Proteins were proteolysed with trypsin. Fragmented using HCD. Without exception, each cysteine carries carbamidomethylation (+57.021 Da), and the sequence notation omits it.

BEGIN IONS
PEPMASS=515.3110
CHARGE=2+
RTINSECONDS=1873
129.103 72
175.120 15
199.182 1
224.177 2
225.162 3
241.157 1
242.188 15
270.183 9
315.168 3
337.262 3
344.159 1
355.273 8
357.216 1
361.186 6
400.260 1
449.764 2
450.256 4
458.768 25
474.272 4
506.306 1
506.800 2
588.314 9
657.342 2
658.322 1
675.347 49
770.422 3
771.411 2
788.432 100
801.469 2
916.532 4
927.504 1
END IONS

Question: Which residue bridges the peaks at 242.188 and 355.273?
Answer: The spacing of 113.085 matches leucine or isoleucine (L/I), whose residue mass is 113.084.

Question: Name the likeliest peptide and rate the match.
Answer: LKLSNIADR (99%)

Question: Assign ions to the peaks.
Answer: 788.43 (y(7)); 675.35 (y(6)); 458.77 (y(8)++); 242.19 (b(2)); 175.12 (y(1)); 588.31 (y(5)); 355.27 (b(3)); 361.19 (y(3)); 474.27 (y(4)); 450.26 (y(8)-NH3++); 916.53 (y(8)); 770.42 (y(7)-H2O); 337.26 (b(3)-H2O); 315.17 (int. LSN); 225.16 (b(2)-NH3); 771.41 (y(7)-NH3); 449.76 (y(8)-H2O++); 224.18 (b(2)-H2O); 657.34 (y(6)-H2O); 506.80 (parent-NH3++); 344.16 (y(3)-NH3); 506.31 (parent-H2O++); 658.32 (y(6)-NH3)

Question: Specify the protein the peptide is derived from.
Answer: tRNA wybutosine-synthesizing protein 2 homolog (TRMT12, Q53H54), residues 297 to 305.

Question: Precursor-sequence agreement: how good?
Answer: By calculation the m/z is 515.3062, which means an error of +9.3 ppm.

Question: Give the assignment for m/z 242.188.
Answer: m/z 242.188: b(2), the first 2 residues (LK), charge 1+.

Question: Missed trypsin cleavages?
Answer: Cleavage did not occur after K2; the total is 1.